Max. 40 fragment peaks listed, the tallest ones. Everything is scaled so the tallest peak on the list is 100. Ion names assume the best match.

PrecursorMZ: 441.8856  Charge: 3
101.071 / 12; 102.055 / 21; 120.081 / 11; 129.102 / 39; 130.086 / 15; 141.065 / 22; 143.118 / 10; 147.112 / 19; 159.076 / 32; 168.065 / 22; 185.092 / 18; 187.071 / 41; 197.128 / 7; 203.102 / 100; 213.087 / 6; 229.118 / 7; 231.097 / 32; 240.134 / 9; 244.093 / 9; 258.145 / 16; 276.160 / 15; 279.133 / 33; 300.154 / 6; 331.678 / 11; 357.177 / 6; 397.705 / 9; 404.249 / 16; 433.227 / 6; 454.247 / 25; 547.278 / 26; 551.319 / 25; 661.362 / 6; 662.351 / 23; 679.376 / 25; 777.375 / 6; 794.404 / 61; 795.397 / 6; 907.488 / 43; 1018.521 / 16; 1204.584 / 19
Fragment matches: y1+ +K (147.112); y3+ +KE (404.249); y4+ +F (551.319); y5+ +Q (679.376); y6+ +D (794.404); y6++ (397.705); y7+ +L (907.488); y7++ (454.247); y9++ +GE (547.278); b2+ +TE (231.097); y1-H2O+ (129.102); y1-NH3+ (130.086); y2-H2O+ (258.145); y5-H2O+ (661.362); y5-NH3+ (662.351); y5-NH3++ (331.678); y6-NH3+ (777.375); y8-H2O+ (1018.521); y10-H2O+ (1204.584); b2-H2O+ (213.087); a2+ (203.102); internal EG-CO (159.076); internal EG (187.071); internal LD (229.118); internal DQ (244.093); internal GEL (300.154); internal LDQ (357.177); imm. Q (101.071); imm. E (102.055); imm. F (120.081)
Call: TEGELDQFKEK
Chance of being right: 0.99
Mods: none | Elemental formula: C57H90N14O22 | Monoisotopic mass: 1322.6354 Da | Error: -0.3 ppm | Explained intensity: 82% | Backbone bonds with an ion: 7 of 10 | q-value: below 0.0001 | From protein: NACHT domain-containing protein (SMACR_08827, A0A8S8ZBM0) | Protein positions: 130-140 | Species: Sordaria macrospora | Order taken from the database: T1-E2, G3-E4, K9-E10

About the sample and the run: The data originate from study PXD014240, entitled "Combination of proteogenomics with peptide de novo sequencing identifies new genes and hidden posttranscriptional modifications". Taxonomy: Sordaria macrospora. Experimental condition: strain: R19027 (wild type); genotype: wild type; genome: PRJNA391581; material: mycelium; time: 7 days; medium: BMM liquid medium; method: trypsin digestion, pH 8. The proteins were cleaved with trypsin.